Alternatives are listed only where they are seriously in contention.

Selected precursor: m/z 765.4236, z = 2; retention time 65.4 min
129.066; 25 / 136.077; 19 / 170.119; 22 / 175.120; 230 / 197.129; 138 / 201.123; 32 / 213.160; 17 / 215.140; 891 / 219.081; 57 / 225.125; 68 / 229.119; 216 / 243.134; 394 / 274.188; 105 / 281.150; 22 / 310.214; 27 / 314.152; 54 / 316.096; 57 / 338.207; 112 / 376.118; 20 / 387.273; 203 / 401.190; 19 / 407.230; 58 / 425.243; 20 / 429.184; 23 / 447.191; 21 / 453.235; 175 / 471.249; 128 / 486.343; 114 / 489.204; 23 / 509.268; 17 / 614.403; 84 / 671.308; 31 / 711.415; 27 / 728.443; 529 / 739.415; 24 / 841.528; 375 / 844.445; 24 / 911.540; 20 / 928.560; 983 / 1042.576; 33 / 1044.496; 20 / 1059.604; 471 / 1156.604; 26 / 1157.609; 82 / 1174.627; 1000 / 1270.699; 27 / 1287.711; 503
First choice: EIIDMSINQVLVR (very strong, 99%)
Modifications: none | Chemical formula: C66H116N18O21S | Calculated monoisotopic mass: 1528.8283 Da | Error: +2.8 ppm | Protein match: Multifunctional fusion protein (secF, Q57CH6) | Taxon: Brucella abortus | Measured neutral mass: 1528.833 Da | Residues the ladder does not order: E1-I2
Labelled peaks:
175.120,y1
201.123,internal SI
213.160,internal VL
215.140,a2
219.081,internal MS
225.125,b2-H2O
229.119,internal ID
243.134,b2
274.188,y2
338.207,b3-H2O
387.273,y3
447.191,internal IDMS
453.235,b4-H2O
471.249,b4
486.343,y4
614.403,y5
671.308,b6-H2O
711.415,y6-NH3
728.443,y6
841.528,y7
911.540,y8-NH3
928.560,y8
1042.576,y9-NH3
1044.496,b9
1059.604,y9
1157.609,y10-NH3
1174.627,y10
1270.699,y11-NH3
1287.711,y11

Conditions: Taxon: Brucella abortus. Enzyme used for proteolysis: trypsin. Note that the instrument was Q Exactive.